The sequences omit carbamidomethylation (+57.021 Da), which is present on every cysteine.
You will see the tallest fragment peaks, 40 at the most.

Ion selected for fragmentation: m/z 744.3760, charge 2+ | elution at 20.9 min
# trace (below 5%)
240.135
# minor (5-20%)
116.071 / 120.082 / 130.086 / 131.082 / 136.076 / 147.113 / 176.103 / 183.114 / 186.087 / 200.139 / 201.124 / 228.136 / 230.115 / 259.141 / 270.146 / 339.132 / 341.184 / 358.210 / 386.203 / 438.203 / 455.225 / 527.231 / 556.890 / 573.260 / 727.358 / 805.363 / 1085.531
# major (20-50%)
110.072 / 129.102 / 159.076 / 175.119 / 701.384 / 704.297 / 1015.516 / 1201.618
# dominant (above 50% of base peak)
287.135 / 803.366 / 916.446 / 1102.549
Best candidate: TGQVSVLVMCHTR, secure
Modified residues: only the fixed ones; Elemental formula: C61H106N20O19S2; Bond coverage: 9 of 12; Protein's organism: Homo sapiens; Measured neutral mass: 1486.737 Da
Ions assigned: 175.119 (y1+), 573.260 (y4+), 704.297 (y5+), 803.366 (y6+), 916.446 (y7+), 1015.516 (y8+), 1102.549 (y9+), 1201.618 (y10+), 159.076 (b2+), 287.135 (b3+), 386.203 (b4+), 1085.531 (y9-NH3+), 455.225 (b5-H2O+), 131.082 (a2+), 259.141 (a3+), 358.210 (a4+), 186.087 (int. GQ), 200.139 (int. QV-CO), 228.136 (int. QV), 110.072 (Imm-H)

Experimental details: The sample originates from Homo sapiens. The sample: material: lung tissue; clinical group: lung squamous cell carcinoma tumor; method: label-free LC-MS/MS, Q Exactive, basic reversed-phase fractionation; fraction: bRPLC fraction 12. The method of fragmentation was HCD.